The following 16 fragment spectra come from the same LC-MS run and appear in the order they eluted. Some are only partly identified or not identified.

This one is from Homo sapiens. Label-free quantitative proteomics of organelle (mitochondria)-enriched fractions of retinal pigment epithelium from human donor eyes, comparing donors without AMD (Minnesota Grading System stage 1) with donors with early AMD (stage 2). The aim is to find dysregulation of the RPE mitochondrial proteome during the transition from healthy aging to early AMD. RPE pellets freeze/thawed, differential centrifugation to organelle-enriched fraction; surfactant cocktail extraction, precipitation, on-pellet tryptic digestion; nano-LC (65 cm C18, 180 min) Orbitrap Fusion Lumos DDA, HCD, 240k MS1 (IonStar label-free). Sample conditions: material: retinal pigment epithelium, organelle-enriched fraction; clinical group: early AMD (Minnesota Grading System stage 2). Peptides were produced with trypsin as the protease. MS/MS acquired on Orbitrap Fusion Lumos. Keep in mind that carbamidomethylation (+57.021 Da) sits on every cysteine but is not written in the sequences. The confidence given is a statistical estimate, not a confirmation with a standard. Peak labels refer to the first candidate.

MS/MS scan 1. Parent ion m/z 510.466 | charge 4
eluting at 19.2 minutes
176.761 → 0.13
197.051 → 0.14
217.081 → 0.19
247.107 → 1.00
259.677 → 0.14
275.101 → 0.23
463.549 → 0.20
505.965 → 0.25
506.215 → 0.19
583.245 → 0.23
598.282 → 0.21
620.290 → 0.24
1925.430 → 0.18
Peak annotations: 217.081 int(SE), 275.101 b2-NH3, 463.549 y13+++, 505.965 precursor-H2O++++, 506.215 precursor-NH3++++, 583.245 y16+++, 620.290 y6
Matches:
1. QYDEDGHTSEEKEGDATK - 60%
Neutral mass: 2037.835 Da

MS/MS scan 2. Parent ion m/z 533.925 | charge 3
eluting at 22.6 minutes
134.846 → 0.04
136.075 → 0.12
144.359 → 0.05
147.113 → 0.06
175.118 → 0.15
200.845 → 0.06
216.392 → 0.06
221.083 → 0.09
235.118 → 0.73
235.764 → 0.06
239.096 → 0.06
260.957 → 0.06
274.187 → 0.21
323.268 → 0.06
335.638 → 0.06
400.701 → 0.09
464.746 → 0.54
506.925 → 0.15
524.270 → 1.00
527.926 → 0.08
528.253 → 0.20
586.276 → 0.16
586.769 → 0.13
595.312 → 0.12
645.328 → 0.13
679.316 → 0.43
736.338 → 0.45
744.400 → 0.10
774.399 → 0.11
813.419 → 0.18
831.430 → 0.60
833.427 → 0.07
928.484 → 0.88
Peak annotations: 175.118 y1, 400.701 y7++, 527.926 precursor-H2O+++, 528.253 precursor-NH3+++, 586.276 y11++, 679.316 y12++, 736.338 y13++
Matches:
1. KNWGGQEDREPAGR - 90%
Bonds covered: 5 of 13
Source protein: Pre-B-cell leukemia transcription factor-interacting protein 1 (PBXIP1, Q96AQ6)
Position in protein: 503-516
Species: Homo sapiens
Neutral mass: 1598.753 Da
Order taken from the database: G4-E7, D8-G13
Likely co-fragmented peptide: HPSVNQEVR, charge 2, m/z 533.27; its peaks: 235.118 b2, 274.187 y2, 645.328 y5, 744.400 y6, 831.430 y7, 928.484 y8

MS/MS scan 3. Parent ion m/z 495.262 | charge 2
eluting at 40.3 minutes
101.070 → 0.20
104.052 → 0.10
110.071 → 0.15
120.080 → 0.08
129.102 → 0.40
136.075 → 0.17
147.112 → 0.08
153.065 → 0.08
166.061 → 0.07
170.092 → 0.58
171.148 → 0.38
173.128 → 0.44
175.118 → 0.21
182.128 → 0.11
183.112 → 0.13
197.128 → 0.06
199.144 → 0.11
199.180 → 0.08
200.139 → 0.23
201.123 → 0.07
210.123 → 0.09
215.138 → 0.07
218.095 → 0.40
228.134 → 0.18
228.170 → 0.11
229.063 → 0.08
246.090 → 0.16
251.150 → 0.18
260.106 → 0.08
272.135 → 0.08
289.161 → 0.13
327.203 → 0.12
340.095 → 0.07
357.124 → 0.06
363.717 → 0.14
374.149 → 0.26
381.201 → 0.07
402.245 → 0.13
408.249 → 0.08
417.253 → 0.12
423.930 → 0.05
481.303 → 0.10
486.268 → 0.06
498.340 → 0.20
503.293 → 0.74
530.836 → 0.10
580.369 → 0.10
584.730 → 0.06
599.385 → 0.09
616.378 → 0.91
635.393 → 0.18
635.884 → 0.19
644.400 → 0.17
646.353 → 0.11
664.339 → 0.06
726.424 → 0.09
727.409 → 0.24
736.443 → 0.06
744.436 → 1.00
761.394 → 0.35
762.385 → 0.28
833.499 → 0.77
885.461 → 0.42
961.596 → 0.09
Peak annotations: 101.070 immonium Q, 104.052 immonium M, 175.118 y1, 218.095 a2, 229.063 b2-NH3, 246.090 b2, 272.135 y2-NH3, 289.161 y2, 357.124 b3-NH3, 363.717 y6-H2O++, 374.149 b3, 402.245 y3, 486.268 y4-NH3, 503.293 y4, 616.378 y5, 726.424 y6-H2O, 727.409 y6-NH3, 744.436 y6
Matches:
1. NMQITINR - 99%
Bonds covered: 6 of 7
Source protein: von Willebrand factor A domain-containing protein 8 (VWA8, A3KMH1)
Position in protein: 1535-1542
Species: Homo sapiens
Neutral mass: 988.509 Da
Order taken from the database: N1-M2
Likely co-fragmented peptide: VVQVVKPHTPLIR, charge 3, m/z 495.98; its peaks: 199.144 b2, 327.203 b3, 498.340 y4, 599.385 y5, 736.443 y6, 833.499 y7, 961.596 y8

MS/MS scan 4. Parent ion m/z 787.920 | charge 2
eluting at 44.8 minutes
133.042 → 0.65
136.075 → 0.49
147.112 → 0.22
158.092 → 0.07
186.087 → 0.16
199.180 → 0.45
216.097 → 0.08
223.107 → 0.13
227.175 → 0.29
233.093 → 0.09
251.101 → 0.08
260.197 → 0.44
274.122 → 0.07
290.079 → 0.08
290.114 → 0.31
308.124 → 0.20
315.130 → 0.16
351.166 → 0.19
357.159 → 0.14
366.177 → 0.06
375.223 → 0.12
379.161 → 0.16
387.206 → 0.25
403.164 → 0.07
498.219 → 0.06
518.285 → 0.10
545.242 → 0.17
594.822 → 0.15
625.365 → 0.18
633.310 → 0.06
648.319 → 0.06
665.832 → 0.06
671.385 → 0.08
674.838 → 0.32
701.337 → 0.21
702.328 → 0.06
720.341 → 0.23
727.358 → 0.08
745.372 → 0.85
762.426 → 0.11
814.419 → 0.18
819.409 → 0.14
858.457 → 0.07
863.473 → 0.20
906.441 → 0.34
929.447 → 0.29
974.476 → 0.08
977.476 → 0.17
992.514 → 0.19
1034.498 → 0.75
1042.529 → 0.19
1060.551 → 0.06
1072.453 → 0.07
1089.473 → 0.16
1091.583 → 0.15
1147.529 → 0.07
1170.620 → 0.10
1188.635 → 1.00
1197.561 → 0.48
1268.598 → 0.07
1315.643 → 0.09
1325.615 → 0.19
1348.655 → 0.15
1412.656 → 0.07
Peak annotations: 133.042 immonium C(cam), 147.112 y1, 199.180 a2, 227.175 b2, 260.197 y2, 357.159 int(CPV), 366.177 int(HID), 375.223 y3, 387.206 b3, 594.822 y10++, 625.365 y5, 665.832 y11-H2O++, 674.838 y11++, 701.337 int(PVETHH), 762.426 y6, 863.473 y7, 992.514 y8, 1091.583 y9, 1170.620 y10-H2O, 1188.635 y10, 1315.643 b11, 1348.655 y11
Matches:
1. LLCPVETHHIDIK - 99%
Bonds covered: 10 of 12
Source protein: von Willebrand factor A domain-containing protein 8 (VWA8, A3KMH1)
Position in protein: 1063-1075
Species: Homo sapiens
Neutral mass: 1573.825 Da
Order taken from the database: H9-I10
Likely co-fragmented peptide: YSGAYGASVSDEELK, charge 2, m/z 788.36; its peaks: 251.101 b2, 308.124 b3, 379.161 b4, 518.285 y4, 633.310 y5, 720.341 y6, 819.409 y7, 906.441 y8, 977.476 y9, 1034.498 y10, 1197.561 y11, 1268.598 y12, 1325.615 y13, 1412.656 y14

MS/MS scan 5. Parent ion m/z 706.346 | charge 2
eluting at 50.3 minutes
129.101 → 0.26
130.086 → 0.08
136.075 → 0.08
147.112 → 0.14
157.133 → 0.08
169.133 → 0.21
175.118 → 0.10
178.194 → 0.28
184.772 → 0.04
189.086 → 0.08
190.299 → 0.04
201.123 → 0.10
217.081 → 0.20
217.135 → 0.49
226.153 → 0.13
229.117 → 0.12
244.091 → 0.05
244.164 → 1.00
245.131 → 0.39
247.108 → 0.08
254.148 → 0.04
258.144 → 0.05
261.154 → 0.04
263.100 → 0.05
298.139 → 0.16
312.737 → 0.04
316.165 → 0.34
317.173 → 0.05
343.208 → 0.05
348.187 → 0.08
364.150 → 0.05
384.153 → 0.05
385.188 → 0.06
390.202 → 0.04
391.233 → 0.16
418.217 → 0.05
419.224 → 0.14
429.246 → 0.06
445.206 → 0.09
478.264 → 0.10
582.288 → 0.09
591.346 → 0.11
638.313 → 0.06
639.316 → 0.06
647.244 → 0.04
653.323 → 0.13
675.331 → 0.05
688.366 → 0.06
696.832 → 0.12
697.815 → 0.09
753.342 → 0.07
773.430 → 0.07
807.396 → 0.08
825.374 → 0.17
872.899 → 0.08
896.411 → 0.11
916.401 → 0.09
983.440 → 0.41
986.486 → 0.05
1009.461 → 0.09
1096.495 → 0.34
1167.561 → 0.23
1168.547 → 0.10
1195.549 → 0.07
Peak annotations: 129.101 y1-H2O, 130.086 y1-NH3, 136.075 immonium Y, 147.112 y1, 217.135 a2, 244.091 int(AGD), 245.131 b2, 261.154 y2, 316.165 b3, 348.187 y3, 419.224 y4, 429.246 b4, 582.288 y5, 653.323 y6, 825.374 y8, 896.411 y9, 983.440 y10, 1167.561 y12
Matches:
1. IMAISAGDAYASNK - 99%
Bonds covered: 11 of 13
Source protein: Plakophilin-2 (PKP2, Q99959)
Position in protein: 822-835
Species: Homo sapiens
Neutral mass: 1410.677 Da
Order taken from the database: I1-M2, G7-D8

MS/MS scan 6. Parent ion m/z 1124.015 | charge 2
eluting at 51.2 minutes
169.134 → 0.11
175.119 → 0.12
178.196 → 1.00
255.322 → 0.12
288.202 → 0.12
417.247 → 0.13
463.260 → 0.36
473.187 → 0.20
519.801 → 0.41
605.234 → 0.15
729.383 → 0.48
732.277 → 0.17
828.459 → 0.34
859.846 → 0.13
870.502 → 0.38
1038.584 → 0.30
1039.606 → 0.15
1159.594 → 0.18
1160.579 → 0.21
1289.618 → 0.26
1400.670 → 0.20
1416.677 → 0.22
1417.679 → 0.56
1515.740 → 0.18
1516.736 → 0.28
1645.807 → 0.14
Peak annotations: 175.119 y1, 288.202 y2, 417.247 y3, 473.187 b4, 732.277 b6, 870.502 y7, 1159.594 y9, 1416.677 y11, 1515.740 y12, 1516.736 y12 M+1
Matches:
1. VEDEMQVQECEPEKVEIR - 90%
Bonds covered: 8 of 17
Source protein: KN motif and ankyrin repeat domain-containing protein 1 (KANK1, Q14678)
Position in protein: 1063-1080
Species: Homo sapiens
Neutral mass: 2246.015 Da
Order taken from the database: V1-E4, M5-Q6, Q8-E9, C10-E11, P12-V15

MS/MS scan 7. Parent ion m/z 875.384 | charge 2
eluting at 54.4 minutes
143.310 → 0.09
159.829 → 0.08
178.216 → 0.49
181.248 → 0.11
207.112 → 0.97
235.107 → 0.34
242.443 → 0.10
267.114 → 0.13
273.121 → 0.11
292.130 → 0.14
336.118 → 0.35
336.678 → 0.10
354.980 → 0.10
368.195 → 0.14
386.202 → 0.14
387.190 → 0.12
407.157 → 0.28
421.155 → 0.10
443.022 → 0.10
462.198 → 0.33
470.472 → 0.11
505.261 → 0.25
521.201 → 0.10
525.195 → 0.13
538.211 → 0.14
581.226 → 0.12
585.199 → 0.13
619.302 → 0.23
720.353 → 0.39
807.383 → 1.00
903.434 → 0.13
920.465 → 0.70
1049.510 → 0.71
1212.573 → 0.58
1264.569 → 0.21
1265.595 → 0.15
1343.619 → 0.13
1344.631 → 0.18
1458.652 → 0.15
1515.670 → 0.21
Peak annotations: 207.112 a2, 235.107 b2, 292.130 b3, 336.118 int(YGD), 386.202 y3-H2O, 387.190 y3-NH3, 407.157 b4, 505.261 y4, 619.302 y5, 720.353 y6, 807.383 y7, 903.434 y8-NH3, 920.465 y8, 1049.510 y9, 1212.573 y10, 1343.619 y11, 1344.631 y11 M+1, 1458.652 y12, 1515.670 y13
Matches:
1. AYGDMYELSTNTQEK - 99%
Bonds covered: 10 of 14
Source protein: Regulator of microtubule dynamics protein 2 (RMDN2, Q96LZ7)
Position in protein: 223-237
Species: Homo sapiens
Neutral mass: 1748.753 Da
Order taken from the database: A1-Y2, T12-K15

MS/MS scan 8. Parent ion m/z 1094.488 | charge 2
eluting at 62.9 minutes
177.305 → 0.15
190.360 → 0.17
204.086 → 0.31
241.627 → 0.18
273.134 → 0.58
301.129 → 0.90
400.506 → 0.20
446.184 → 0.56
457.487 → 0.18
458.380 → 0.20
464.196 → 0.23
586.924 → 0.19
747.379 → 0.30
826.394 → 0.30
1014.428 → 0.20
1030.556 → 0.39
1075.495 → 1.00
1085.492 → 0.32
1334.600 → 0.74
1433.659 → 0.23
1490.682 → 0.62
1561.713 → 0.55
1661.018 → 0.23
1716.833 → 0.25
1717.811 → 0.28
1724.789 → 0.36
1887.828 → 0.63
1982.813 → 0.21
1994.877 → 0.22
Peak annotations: 273.134 a2, 301.129 b2, 446.184 b3-H2O, 464.196 b3, 747.379 y6, 1014.428 b8, 1075.495 y9, 1085.492 precursor-H2O++, 1334.600 y11, 1433.659 y12, 1490.682 y13, 1561.713 y14, 1724.789 y15, 1887.828 y16
Matches:
1. HYYYAGVCVPACPPNTYR - 99%
Bonds covered: 9 of 17
Source protein: Insulin-like growth factor 1 receptor (IGF1R, P08069)
Position in protein: 253-270
Species: Homo sapiens
Neutral mass: 2186.961 Da
Order taken from the database: H1-Y2, P10-C12, P13-R18

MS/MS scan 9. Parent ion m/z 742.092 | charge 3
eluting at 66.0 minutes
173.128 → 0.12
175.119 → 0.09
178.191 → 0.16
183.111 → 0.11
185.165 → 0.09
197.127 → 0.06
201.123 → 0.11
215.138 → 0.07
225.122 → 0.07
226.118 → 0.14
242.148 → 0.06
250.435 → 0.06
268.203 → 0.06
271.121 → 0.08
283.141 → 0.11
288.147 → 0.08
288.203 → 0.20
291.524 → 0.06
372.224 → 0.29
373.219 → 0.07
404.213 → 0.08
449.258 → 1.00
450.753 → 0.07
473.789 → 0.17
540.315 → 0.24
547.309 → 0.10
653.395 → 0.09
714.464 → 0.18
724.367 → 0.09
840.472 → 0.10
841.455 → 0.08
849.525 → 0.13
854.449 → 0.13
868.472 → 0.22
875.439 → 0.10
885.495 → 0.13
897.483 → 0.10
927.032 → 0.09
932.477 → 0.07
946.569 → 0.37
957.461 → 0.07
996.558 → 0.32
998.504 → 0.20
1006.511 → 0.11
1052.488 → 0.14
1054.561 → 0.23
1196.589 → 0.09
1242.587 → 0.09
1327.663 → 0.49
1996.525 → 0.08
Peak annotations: 242.148 int(IAG), 271.121 b2-NH3, 283.141 int(PAN), 288.147 b2, 372.224 y3, 473.789 y9++, 540.315 y5, 547.309 b10++, 653.395 y6, 840.472 a8, 849.525 y8, 868.472 b8, 927.032 b18++, 946.569 y9, 996.558 b9
Matches:
1. MRPEIAGLKPANPPVLPAPQK - 90%
Bonds covered: 9 of 20
Source protein: Endoplasmic reticulum mannosyl-oligosaccharide 1,2-alpha-mannosidase (MAN1B1, Q9UKM7)
Position in protein: 121-141
Species: Homo sapiens
Neutral mass: 2223.254 Da
Order taken from the database: M1-R2, P3-L8, A11-N12, P14-V15, P17-A18, P19-K21

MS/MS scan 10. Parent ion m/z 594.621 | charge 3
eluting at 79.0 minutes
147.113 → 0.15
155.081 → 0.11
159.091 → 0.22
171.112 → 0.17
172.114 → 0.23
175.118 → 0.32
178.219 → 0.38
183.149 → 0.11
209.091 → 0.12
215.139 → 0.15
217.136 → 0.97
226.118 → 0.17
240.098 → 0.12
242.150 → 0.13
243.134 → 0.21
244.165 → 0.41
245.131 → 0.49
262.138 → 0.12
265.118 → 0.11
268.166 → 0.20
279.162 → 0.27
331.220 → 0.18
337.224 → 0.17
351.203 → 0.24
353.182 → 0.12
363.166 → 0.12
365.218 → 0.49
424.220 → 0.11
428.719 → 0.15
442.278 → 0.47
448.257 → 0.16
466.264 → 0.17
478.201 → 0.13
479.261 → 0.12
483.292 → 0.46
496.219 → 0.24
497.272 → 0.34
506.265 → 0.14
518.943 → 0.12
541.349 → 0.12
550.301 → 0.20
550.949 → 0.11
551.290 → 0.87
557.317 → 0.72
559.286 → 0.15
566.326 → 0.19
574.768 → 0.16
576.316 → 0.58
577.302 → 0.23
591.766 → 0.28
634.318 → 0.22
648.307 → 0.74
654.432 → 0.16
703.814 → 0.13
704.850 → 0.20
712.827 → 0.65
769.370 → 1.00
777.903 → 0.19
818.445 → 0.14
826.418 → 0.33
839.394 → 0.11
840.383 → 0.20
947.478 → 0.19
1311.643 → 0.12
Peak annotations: 175.118 y1, 217.136 a2, 245.131 b2, 279.162 y4++, 331.220 y2, 428.719 y7++, 557.317 y4, 574.768 y9++, 648.307 y10++, 703.814 y11-H2O++, 712.827 y11++, 769.370 y12++, 839.394 y7-NH3
Matches:
1. MLIEFYESPDPERR - 99%
Bonds covered: 8 of 13
Source protein: 1-acyl-sn-glycerol-3-phosphate acyltransferase epsilon (AGPAT5, Q9NUQ2)
Position in protein: 291-304
Species: Homo sapiens
Neutral mass: 1780.841 Da
Order taken from the database: M1-L2, Y6-E7, S8-D10, P11-E12

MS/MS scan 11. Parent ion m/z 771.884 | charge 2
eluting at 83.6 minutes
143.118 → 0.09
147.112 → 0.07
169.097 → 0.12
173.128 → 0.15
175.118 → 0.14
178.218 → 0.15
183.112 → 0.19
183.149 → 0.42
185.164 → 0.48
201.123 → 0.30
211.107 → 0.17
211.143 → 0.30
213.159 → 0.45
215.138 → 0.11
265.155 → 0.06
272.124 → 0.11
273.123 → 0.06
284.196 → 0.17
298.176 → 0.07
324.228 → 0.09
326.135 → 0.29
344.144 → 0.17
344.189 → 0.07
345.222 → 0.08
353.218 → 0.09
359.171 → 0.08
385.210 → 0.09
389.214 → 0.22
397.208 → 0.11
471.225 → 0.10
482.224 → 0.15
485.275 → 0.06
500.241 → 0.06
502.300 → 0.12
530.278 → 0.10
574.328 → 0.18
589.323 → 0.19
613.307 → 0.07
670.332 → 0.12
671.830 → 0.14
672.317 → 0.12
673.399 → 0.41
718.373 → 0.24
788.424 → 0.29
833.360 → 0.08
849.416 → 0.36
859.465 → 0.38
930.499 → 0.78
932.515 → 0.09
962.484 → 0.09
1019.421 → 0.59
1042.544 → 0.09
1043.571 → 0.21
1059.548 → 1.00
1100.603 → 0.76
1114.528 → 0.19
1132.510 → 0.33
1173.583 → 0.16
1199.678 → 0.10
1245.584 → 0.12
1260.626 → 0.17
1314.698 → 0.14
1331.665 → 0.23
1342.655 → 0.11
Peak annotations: 173.128 a2, 175.118 y1, 183.112 b2-H2O, 201.123 b2, 298.176 b3, 345.222 y3, 671.830 y12++, 833.360 y7, 1019.421 y9, 1132.510 y10, 1245.584 y11, 1342.655 y12
Matches:
1. SLPLLGEEDEDVAR - 99%
Bonds covered: 7 of 13
Source protein: Phospholipid-transporting ATPase ABCA7 (ABCA7, Q8IZY2)
Position in protein: 1765-1778
Species: Homo sapiens
Neutral mass: 1541.753 Da
Order taken from the database: S1-L2, G6-E7, E8-D11, V12-A13
Likely co-fragmented peptide: EVDVGLAADVGTLQR, charge 2, m/z 771.91; its peaks: 344.144 b3, 574.328 y5, 673.399 y6, 788.424 y7, 859.465 y8, 930.499 y9, 1100.603 y11, 1199.678 y12, 1314.698 y13

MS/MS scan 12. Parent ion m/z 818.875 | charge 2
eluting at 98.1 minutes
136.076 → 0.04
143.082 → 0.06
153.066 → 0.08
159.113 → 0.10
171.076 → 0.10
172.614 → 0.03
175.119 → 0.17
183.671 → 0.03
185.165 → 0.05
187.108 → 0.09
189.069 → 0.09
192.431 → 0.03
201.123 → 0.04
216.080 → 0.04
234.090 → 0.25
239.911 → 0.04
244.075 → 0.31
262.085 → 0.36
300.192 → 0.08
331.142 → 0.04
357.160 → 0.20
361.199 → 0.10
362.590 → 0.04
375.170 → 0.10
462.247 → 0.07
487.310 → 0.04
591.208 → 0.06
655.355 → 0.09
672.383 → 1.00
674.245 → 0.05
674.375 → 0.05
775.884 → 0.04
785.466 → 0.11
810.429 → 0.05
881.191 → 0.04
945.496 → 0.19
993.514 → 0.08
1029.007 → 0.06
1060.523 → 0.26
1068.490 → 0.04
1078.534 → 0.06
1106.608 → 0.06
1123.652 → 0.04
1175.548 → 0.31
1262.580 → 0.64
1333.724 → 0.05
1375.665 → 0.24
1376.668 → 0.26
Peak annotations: 175.119 y1, 201.123 int(LS), 234.090 a2, 244.075 b2-H2O, 262.085 b2, 357.160 b3-H2O, 361.199 y2, 375.170 b3, 462.247 y3, 655.355 y5-NH3, 672.383 y5, 674.245 b6-H2O, 785.466 y6, 945.496 y7, 1060.523 y8, 1175.548 y9, 1262.580 y10, 1375.665 y11, 1376.668 y11 M+1
Matches:
1. CTLSDDCIPLTWR - 99%
Bonds covered: 10 of 12
Source protein: CD320 antigen (CD320, Q9NPF0)
Position in protein: 139-151
Species: Homo sapiens
Neutral mass: 1635.735 Da
Order taken from the database: C1-T2, P9-L10

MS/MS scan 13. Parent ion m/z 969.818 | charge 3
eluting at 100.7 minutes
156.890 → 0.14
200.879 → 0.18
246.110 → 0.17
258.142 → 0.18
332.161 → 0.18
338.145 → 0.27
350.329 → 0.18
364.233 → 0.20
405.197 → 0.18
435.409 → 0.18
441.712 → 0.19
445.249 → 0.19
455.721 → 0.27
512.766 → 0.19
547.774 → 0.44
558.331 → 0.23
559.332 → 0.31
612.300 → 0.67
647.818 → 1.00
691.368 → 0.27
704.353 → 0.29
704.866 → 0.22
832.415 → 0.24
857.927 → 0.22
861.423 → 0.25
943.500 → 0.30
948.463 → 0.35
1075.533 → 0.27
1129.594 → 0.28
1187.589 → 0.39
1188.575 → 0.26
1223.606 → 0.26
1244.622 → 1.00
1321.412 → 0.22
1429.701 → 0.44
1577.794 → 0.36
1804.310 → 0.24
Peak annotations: 258.142 y2-H2O, 338.145 b3, 405.197 y3, 455.721 b9++, 547.774 b11++, 612.300 b12++, 647.818 b13++, 704.353 b14++, 832.415 b17++, 948.463 y8, 1187.589 y11, 1223.606 b12, 1244.622 y12, 1429.701 y14
Matches:
1. AEHHGLAGHLAEALAGQGPAAGLEMLEEK - 90%
Bonds covered: 11 of 28
Source protein: Kinesin light chain 3 (KLC3, Q6P597)
Position in protein: 39-67
Species: Homo sapiens
Neutral mass: 2906.432 Da
Order taken from the database: A1-H3, H4-H9, L10-A11, G16-Q17, P19-A21, G22-L26, E27-K29

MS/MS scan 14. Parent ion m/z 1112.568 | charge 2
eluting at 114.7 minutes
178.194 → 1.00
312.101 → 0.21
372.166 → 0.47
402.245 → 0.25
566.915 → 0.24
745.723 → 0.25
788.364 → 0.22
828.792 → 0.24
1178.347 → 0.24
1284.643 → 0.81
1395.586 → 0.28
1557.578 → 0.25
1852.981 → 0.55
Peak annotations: 372.166 b3, 402.245 y3, 1284.643 y10, 1852.981 y16
Matches:
1. SFHPLASSLPCDFHLLNLR - 60%
Neutral mass: 2223.121 Da

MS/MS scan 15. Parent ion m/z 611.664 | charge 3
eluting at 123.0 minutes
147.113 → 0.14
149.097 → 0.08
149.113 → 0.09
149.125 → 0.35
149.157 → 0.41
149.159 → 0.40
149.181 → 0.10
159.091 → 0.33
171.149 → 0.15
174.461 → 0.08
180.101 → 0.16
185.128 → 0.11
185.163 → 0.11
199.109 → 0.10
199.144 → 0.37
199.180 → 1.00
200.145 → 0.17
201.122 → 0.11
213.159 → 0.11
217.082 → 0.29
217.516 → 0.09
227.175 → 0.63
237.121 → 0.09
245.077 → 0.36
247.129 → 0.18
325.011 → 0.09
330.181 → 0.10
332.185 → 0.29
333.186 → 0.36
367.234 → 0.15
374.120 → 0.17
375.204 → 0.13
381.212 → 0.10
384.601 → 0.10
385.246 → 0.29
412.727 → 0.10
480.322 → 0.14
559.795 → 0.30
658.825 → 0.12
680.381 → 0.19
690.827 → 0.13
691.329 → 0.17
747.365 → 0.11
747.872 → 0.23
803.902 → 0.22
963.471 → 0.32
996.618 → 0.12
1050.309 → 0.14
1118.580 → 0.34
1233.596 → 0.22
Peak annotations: 199.180 a2, 227.175 b2, 559.795 y9++, 658.825 y11-CH4SO++, 690.827 y11++, 691.329 y11++ M+1, 747.365 y12++, 803.902 y13++, 1118.580 y9, 1233.596 y10
Matches:
1. LIILM[Oxidation]DPFEEALKER - 90%
Bonds covered: 5 of 14
Source protein: Long-chain-fatty-acid--CoA ligase 6 (ACSL6, Q9UKU0)
Position in protein: 223-237
Species: Homo sapiens
Neutral mass: 1831.970 Da
Order taken from the database: P7-R15

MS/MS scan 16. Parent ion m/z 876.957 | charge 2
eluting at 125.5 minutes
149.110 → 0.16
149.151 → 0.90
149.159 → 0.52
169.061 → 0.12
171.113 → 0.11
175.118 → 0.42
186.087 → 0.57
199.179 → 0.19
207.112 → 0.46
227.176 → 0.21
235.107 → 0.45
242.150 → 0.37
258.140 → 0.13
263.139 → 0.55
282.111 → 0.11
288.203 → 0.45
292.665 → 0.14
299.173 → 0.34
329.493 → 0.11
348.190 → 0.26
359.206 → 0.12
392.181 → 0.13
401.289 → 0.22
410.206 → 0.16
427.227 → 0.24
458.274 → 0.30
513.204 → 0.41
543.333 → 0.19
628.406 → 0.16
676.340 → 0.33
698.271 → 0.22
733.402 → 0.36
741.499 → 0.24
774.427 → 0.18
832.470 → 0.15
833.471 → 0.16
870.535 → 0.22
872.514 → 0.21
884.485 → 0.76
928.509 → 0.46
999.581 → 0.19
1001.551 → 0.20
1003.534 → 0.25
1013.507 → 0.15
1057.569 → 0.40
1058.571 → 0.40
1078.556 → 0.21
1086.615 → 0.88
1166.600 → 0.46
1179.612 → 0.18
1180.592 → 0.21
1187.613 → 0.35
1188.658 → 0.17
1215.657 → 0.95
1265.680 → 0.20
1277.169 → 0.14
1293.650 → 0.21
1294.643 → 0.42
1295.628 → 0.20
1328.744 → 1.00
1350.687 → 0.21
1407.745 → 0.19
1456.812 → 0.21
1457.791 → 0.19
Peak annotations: 175.118 y1, 207.112 a2, 235.107 b2, 348.190 b3, 458.274 y4, 733.402 y6, 832.470 y7, 833.471 y7 M+1, 1295.628 b11
Matches:
1. SFLLNTNMVFQPSVR - 90%
Bonds covered: 6 of 14
Source protein: FHF complex subunit HOOK-interacting protein 1A (FHIP1A, Q05DH4)
Position in protein: 892-906
Species: Homo sapiens
Neutral mass: 1751.899 Da
Order taken from the database: S1-F2, L4-M8, F10-Q11, P12-V14